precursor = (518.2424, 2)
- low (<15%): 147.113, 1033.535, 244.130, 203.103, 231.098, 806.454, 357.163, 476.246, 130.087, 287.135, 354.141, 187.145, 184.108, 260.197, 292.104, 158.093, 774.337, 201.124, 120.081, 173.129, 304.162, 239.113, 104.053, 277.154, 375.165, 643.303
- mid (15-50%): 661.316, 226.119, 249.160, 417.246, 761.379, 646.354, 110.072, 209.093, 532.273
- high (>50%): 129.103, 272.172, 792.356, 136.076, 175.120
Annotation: imm M 104.053, y1-NH3 158.093, y1 175.120, b2-H2O 226.119, b2 244.130, y2-NH3 287.135, y2 304.162, b3-H2O 357.163, y3 417.246, y4 532.273, y5-H2O 643.303, y5 661.316, y6 792.356
Sequence: DKMEDIER (confidence 99%)
Elemental formula: C41H70N12O17S; Monoisotopic mass: 1034.4703 Da; Error: -0.0 ppm; Matched intensity: 37%; Backbone bonds with an ion: 6 of 7; From protein: Structural maintenance of chromosomes protein 3 (SMC3, Q9UQE7); Precursor neutral mass: 1034.470 Da

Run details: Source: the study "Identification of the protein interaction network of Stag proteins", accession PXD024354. The sample comes from Homo sapiens. Sample conditions: strain: HCT116 RAD21-mAID-mClover OsTIR1; material: chromatin-bound protein immunoprecipitate. Digested with trypsin. The instrument used was Q Exactive. The software merged each recognised isotope cluster into one peak at charge 1.